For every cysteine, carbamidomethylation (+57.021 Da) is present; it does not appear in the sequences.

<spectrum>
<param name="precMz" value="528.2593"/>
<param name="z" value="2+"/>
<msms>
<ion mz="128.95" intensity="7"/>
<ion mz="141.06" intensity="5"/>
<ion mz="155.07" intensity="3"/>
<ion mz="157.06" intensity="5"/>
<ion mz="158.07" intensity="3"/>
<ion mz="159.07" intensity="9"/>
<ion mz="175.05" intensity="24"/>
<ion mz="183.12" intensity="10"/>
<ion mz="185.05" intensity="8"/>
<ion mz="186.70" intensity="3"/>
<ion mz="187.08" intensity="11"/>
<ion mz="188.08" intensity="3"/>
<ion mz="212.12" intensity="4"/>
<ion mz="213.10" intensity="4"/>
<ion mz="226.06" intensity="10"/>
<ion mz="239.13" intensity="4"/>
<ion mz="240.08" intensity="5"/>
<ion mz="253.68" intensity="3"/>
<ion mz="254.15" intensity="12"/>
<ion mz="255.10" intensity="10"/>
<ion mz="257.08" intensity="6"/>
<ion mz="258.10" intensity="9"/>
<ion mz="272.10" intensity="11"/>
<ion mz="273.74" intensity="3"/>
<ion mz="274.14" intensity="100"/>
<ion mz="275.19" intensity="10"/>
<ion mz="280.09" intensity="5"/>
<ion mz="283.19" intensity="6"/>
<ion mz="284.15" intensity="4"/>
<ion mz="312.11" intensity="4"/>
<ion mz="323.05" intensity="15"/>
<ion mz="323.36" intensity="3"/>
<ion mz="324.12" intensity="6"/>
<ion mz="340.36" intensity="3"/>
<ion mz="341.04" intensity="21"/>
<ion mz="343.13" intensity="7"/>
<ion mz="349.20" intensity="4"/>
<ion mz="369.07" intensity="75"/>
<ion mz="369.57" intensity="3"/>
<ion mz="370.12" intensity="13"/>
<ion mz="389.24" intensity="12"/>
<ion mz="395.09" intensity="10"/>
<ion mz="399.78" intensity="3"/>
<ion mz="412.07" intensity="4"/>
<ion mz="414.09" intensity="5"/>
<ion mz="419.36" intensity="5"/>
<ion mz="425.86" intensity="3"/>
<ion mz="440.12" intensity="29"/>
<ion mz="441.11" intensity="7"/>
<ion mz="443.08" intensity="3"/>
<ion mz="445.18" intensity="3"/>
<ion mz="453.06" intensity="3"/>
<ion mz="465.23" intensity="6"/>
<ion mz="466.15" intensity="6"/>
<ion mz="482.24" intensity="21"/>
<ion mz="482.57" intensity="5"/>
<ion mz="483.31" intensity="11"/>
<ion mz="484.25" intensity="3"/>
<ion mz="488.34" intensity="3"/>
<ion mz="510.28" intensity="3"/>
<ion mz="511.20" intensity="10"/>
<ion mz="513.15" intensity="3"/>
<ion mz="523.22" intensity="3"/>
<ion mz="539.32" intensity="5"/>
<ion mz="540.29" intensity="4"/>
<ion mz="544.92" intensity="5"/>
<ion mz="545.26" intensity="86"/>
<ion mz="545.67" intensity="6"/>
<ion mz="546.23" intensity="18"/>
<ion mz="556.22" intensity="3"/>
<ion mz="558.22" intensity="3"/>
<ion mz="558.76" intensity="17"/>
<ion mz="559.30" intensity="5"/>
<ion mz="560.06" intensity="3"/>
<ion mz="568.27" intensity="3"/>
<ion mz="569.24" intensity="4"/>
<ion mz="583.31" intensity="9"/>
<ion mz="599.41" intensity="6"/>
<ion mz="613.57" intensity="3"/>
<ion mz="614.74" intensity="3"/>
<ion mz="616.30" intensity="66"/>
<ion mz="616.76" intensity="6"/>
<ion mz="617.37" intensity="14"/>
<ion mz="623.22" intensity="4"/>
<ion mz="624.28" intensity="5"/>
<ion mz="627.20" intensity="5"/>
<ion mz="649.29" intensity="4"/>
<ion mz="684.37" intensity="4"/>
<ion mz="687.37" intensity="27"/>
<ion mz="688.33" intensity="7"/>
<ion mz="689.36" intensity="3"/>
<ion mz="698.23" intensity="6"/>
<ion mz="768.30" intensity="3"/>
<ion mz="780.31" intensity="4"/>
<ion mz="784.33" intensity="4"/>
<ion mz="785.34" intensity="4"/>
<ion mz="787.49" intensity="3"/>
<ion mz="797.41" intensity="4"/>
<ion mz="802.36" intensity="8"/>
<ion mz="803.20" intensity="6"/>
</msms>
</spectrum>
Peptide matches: {"(-17.03)-QAADAAGVDVR": 0.99}
Modifications: cyclisation to pyroglutamate on the N-terminus; Elemental formula: C43H70N14O17; Intensity explained: 54%; Bond coverage: 9 of 10; Source protein: Translation initiation factor IF-2 (infB, Q10XM3); Position in protein: 925-935; Taxon: Trichodesmium erythraeum; Order taken from the database: Q1-A2
Fragment ions:
a2 155.07
y1-H2O 157.06
y1 175.05
b2 183.12
a3 226.06
b3 254.15
y2-NH3 257.08
y2 274.14
a4 341.04
b4 369.07
y3 389.24
b5 440.12
b5 13C 441.11
y4 488.34
b6 511.20
y5 545.26
b7 568.27
y6 616.30
b8-H2O 649.29
y7 687.37
y7 13C 688.33
y8-H2O 784.33
y8-NH3 785.34
y8 802.36

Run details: Sample origin: Trichodesmium erythraeum IMS101. Recorded for this sample: strain: IMS101. Enzymatic digestion was performed using trypsin. The instrument was Orbitrap Fusion. The fragment scans are low resolution (about ±0.5 m/z).